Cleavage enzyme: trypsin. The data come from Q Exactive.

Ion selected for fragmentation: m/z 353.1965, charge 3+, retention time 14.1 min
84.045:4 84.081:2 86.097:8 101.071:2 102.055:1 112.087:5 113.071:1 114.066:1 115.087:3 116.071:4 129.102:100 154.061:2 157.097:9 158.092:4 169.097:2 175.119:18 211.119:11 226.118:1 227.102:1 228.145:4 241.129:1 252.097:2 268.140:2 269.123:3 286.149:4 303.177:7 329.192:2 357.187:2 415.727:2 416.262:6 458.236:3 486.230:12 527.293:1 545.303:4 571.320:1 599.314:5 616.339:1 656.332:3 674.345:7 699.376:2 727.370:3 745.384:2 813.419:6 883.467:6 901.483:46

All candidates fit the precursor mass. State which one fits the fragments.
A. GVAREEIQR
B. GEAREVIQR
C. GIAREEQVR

Option: A; peptide: GVAREEIQR. Matches among the b and y ions: 9 for A, 4 for B and 4 for C.

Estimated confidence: high, 99%
Explained peaks: 175.12: y1 | 303.18: y2 | 416.26: y3 | 545.30: y4 | 674.35: y5 | 415.73: y6++ | 901.48: y7 | 157.10: b2 | 883.47: b8 | 158.09: y1-NH3 | 286.15: y2-NH3 | 527.29: y4-H2O | 656.33: y5-H2O | 813.42: y6-NH3 | 129.10: a2 | 228.15: int(AR) | 357.19: int(ARE) | 486.23: int(AREE) | 84.05: immonium E-H2O | 86.10: immonium L/I | 101.07: immonium Q | 102.06: immonium E | 112.09: immonium R-NH3